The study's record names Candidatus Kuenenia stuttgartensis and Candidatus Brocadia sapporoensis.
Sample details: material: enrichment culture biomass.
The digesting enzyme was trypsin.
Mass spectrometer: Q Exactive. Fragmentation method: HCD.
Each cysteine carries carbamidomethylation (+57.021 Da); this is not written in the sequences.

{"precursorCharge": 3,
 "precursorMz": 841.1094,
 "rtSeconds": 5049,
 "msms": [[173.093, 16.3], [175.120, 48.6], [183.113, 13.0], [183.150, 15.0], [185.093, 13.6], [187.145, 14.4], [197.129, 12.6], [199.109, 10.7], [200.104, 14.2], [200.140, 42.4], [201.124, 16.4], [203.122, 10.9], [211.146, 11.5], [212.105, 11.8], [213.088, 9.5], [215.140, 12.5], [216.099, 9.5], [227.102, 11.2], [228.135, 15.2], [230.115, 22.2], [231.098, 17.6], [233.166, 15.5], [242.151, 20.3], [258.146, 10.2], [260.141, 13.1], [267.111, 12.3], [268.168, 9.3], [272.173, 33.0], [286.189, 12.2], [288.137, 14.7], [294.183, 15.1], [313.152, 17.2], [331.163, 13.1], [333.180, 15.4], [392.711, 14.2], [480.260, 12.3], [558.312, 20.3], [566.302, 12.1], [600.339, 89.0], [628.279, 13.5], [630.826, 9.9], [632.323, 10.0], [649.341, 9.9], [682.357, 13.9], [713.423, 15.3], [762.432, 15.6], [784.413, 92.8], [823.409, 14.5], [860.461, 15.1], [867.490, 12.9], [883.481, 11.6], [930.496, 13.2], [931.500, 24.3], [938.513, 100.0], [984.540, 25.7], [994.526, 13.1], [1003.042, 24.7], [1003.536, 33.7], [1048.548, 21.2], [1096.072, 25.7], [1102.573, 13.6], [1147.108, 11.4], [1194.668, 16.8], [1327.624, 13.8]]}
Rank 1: LQGHVNINTATEAQLAM[Oxidation]LPGIGEK, fairly high, 90%
PTMs: oxidation on M17 | Calculated mass: 2520.3006 Da | Precursor error: +2.3 ppm
Peak labels:
600.339: y6
931.500: y9
1048.548: b10
242.151: b2
762.432: b7
333.180: y3
713.423: y7
228.135: int GIG
860.461: y8
480.260: b9-H2O^2
566.302: b11-H2O^2
258.146: y2-H2O
632.323: b6-NH3
649.341: b6
630.826: b12-H2O^2
268.168: int LPG